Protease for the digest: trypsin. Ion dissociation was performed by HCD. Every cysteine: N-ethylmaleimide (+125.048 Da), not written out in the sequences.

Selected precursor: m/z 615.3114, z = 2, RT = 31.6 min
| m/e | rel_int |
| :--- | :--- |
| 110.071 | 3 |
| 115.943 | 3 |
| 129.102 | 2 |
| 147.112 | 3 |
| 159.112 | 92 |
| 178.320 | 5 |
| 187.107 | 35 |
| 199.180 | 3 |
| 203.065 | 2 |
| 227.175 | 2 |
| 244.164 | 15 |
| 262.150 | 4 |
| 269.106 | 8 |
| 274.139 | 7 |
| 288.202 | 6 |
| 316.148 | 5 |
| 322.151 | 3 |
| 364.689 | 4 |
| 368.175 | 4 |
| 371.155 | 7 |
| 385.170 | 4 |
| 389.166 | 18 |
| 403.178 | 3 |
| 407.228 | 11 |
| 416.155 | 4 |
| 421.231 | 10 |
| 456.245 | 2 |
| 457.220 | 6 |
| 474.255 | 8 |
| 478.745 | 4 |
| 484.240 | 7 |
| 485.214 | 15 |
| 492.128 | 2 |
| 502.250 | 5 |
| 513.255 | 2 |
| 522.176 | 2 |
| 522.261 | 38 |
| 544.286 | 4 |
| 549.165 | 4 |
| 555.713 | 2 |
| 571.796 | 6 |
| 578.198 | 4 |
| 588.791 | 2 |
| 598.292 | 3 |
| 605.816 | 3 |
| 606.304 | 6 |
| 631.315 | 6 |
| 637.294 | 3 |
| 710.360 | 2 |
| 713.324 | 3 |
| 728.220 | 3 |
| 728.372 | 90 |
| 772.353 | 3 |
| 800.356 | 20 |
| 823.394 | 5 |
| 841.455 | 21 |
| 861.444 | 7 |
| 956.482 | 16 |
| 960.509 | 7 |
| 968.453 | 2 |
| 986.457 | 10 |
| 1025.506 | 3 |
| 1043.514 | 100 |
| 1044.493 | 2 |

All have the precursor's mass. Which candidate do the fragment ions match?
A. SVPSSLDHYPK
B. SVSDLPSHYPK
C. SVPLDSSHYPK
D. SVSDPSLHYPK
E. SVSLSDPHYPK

SVSDLPSHYPK, choice B.

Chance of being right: 99%
Interpreted peaks: 110.07 [imm(H)], 129.10 [y1-H2O], 147.11 [y1], 159.11 [a2], 187.11 [b2], 203.07 [SD internal], 244.16 [y2], 274.14 [b3], 316.15 [SDL internal], 322.15 [PSH internal], 364.69 [y6(2+)], 371.16 [b4-H2O], 389.17 [b4], 407.23 [y3], 421.23 [y7(2+)], 474.26 [a5], 478.75 [y8(2+)], 484.24 [b5-H2O], 485.21 [PSHY internal], 502.25 [b5], 513.26 [y9-H2O(2+)], 522.26 [y9(2+)], 544.29 [y4], 571.80 [y10(2+)], 606.30 [prec-H2O(2+)], 631.32 [y5], 710.36 [y6-H2O], 728.37 [y6], 823.39 [b8], 841.46 [y7], 956.48 [y8], 968.45 [b9-H2O], 986.46 [b9], 1025.51 [y9-H2O], 1043.51 [y9]